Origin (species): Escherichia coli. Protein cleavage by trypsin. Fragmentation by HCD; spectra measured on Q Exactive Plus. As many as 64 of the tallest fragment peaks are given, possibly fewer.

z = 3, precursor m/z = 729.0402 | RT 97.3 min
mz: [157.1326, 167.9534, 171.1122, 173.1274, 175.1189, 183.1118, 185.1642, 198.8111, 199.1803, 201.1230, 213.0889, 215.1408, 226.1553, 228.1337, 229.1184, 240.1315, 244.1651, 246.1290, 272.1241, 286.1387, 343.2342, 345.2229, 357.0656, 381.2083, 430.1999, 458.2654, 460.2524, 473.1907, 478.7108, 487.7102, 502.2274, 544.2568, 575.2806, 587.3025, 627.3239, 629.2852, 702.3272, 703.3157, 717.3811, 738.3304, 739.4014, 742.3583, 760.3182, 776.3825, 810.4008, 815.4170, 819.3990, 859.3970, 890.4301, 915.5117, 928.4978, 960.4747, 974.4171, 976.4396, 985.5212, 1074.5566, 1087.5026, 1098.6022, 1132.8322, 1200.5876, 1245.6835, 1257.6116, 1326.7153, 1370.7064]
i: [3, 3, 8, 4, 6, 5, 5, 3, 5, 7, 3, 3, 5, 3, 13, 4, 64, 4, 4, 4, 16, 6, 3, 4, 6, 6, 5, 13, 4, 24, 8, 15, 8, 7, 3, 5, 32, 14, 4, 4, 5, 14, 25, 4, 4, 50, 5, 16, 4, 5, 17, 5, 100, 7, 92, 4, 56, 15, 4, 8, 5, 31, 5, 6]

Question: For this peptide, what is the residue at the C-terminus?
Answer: K, that is, lysine.

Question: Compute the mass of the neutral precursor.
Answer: Neutral mass = 3 × (m/z − 1.00728) = 2184.099 Da.

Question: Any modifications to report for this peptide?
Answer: Modifications to report: none.

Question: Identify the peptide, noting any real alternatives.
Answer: RSEESNGVDLLGIIDEDVPK [99%]

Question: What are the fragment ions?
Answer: internal LG at 171.11, internal DL-28 at 201.12, y2-18 at 226.16, internal DL at 229.12, y2 at 244.17, internal GVD at 272.12, y3 at 343.23, b8^2 at 430.20, y4 at 458.27, internal IDED at 473.19, b9-18^2 at 478.71, b9^2 at 487.71, b4 at 502.23, b10^2 at 544.26, y5 at 587.30, y6 at 702.33, b7 at 760.32, y7 at 815.42, b8 at 859.40, y8 at 928.50, b9 at 974.42, y9 at 985.52, b10 at 1087.50, y10 at 1098.60, b11 at 1200.59, b12 at 1257.61, y12 at 1326.72, b13 at 1370.71

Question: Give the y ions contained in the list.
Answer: y2, y3, y4, y5, y6, y7, y8, y9, y10 and y12.

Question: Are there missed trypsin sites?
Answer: 1, C-terminal to R1.

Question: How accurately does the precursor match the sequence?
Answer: The theoretical value, m/z 729.0376, yields a relative error of +3.6 ppm.